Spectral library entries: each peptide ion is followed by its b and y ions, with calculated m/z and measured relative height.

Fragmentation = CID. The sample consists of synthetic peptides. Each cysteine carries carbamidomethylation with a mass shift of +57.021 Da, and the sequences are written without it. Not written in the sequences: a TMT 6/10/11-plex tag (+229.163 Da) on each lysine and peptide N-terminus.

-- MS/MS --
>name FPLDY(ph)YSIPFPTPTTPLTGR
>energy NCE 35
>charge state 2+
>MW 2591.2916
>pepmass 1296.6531
Product m/z,relative abundance,ion
377.239,12,b1
474.291,3,b2
543.325,19,y5
587.375,13,b3
644.373,6,y6
702.402,75,b4
745.420,2,y7
824.441,6,y15++
842.473,47,y8
943.521,3,y9
945.432,13,b5
1003.469,1,y17++
1040.573,73,y10
1060.011,1,y18++
1108.495,40,b6
1187.642,9,y11
1195.527,18,b7
1284.695,100,y12
1308.611,44,b8
1397.779,18,y13
1405.664,3,b9
1484.811,17,y14
1552.733,31,b10
1647.874,9,y15
1649.785,2,b11
1750.833,3,b12
1847.886,1,b13
1890.904,27,y16

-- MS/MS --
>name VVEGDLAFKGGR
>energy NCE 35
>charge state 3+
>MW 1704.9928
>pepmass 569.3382
Product m/z,relative abundance,ion
329.239,5,b1
428.307,3,b2
489.308,100,y7++
557.350,4,b3
575.333,13,y9++
639.854,3,y10++
689.388,16,y11++
709.426,7,b9++
729.398,45,b5
737.937,1,b10++
766.448,8,b11++
793.488,1,y5
842.482,2,b6
913.519,2,b7

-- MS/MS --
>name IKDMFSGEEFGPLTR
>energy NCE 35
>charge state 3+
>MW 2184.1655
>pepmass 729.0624
Product m/z,relative abundance,ion
343.254,4,b1
350.760,5,b2++
408.273,100,b3++
473.793,13,b4++
474.743,5,y8++
486.303,5,y4
543.325,11,y5
546.770,3,y10++
547.328,19,b5++
590.844,12,b6++
619.354,11,b7++
620.304,2,y11++
683.876,31,b8++
685.824,3,y12++
690.393,24,y6
700.512,5,b2
748.397,40,b9++
815.539,3,b3
819.436,12,y7
821.931,11,b10++
850.442,13,b11++
898.968,2,b12++
921.966,11,y14++
946.580,3,b4
948.479,4,y8
955.510,8,b13++
1005.500,18,y9
1092.532,12,y10
1093.648,7,b5
1239.600,6,y11
1370.641,21,y12
1485.668,1,y13

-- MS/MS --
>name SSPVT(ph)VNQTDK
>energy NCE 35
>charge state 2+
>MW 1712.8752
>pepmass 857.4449
Product m/z,relative abundance,ion
317.202,10,b1
376.276,92,y1
404.234,22,b2
417.730,3,y5++
467.264,6,y6++
491.303,10,y2
501.287,9,b3
557.771,1,y7++
592.350,13,y3
600.355,30,b4
607.305,4,y8++
655.831,6,y9++
699.347,18,y10++
720.409,8,y4
781.369,22,b5
834.452,85,y5
880.438,9,b6
933.520,100,y6
994.481,8,b7
1114.534,5,y7
1122.539,7,b8
1213.603,12,y8
1223.587,3,b9
1310.656,20,y9
1338.614,25,b10
1397.688,9,y10

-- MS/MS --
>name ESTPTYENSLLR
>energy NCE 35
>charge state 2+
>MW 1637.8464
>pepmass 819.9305
Product m/z,relative abundance,ion
359.213,38,b1
401.287,3,y3
446.245,31,b2
488.319,5,y4
547.292,59,b3
602.362,45,y5
640.828,3,y11++
644.345,4,b4
731.405,8,y6
745.393,24,b5
894.468,10,y7
908.456,19,b6
995.516,6,y8
1037.499,34,b7
1092.568,100,y9
1151.542,20,b8
1193.616,18,y10
1238.574,9,b9
1280.648,43,y11
1351.658,8,b10
1464.742,22,b11